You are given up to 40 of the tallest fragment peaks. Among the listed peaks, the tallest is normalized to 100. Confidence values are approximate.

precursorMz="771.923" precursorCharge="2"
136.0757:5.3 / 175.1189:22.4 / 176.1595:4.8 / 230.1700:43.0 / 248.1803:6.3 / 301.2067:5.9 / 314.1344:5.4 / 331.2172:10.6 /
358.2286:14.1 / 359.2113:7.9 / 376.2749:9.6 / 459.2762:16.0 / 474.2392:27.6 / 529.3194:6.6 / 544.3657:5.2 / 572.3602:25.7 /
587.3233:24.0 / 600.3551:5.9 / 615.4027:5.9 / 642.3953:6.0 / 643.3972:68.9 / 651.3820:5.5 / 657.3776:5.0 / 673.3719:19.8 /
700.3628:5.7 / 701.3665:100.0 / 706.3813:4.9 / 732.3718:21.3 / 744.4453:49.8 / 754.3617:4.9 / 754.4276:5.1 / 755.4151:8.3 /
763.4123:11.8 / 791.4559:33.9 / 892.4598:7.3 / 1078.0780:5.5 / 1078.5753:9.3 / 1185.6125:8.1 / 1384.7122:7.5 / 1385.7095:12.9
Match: [TMT6plex]-QIEYEYTVLR (99%)
PTMs: a TMT 6/10/11-plex tag on the N-terminus | Formula: C68[13C]4H112N15[15N]O21 | Monoisotopic mass: 1541.8292 Da | Matched intensity: 23% | Backbone bonds with an ion: 5 of 9 | Observed mass: 1541.831 Da
What each peak is:
| m/z | ion |
|---|---|
| 136.0757 | imm Y |
| 175.1189 | y1 |
| 230.1700 | whole tag |
| 358.2286 | b1 |
| 572.3602 | a3 |
| 600.3551 | b3 |
| 651.3820 | y5 |
| 763.4123 | b4 |
| 892.4598 | b5 |
| 1185.6125 | y9 |

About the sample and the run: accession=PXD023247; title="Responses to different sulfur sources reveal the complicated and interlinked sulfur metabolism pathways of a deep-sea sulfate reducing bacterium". The sample was obtained from Oceanidesulfovibrio marinus. Experimental condition: run type: fraction series; strain: CS1; material: cells. Enzymatic digestion was performed using trypsin. Instrument: Q Exactive Plus; fragmentation: HCD.